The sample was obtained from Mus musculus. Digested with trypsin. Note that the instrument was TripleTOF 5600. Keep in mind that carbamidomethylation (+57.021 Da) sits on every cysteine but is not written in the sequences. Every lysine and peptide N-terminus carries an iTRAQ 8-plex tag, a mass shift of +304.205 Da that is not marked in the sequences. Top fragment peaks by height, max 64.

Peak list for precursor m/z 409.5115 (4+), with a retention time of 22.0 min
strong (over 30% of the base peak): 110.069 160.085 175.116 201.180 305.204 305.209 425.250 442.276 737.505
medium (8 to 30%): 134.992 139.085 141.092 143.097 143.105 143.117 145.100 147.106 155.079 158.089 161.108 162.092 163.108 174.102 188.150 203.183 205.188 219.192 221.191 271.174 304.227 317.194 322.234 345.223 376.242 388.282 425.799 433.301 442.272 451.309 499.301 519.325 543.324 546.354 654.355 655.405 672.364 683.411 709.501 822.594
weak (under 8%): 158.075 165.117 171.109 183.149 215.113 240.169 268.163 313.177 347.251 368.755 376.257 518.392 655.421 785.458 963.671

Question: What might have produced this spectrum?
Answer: KIIETPGIR
Conf.: firm, 99%
Lower-ranked matches: none

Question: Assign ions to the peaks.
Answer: [(175.12, "y1"), (345.22, "y3"), (442.28, "y4"), (543.32, "y5"), (672.36, "y6"), (785.46, "y7"), (737.51, "b1"), (425.80, "b2(2+)"), (963.67, "b3"), (158.09, "y1-NH3"), (271.17, "y2-NH3"), (425.25, "y4-NH3"), (654.36, "y6-H2O"), (709.50, "a1"), (822.59, "a2"), (268.16, "internal PGI"), (305.21, "whole tag")]

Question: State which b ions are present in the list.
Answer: b1, b2 and b3.

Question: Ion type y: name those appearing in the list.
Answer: y1, y3, y4, y5, y6 and y7.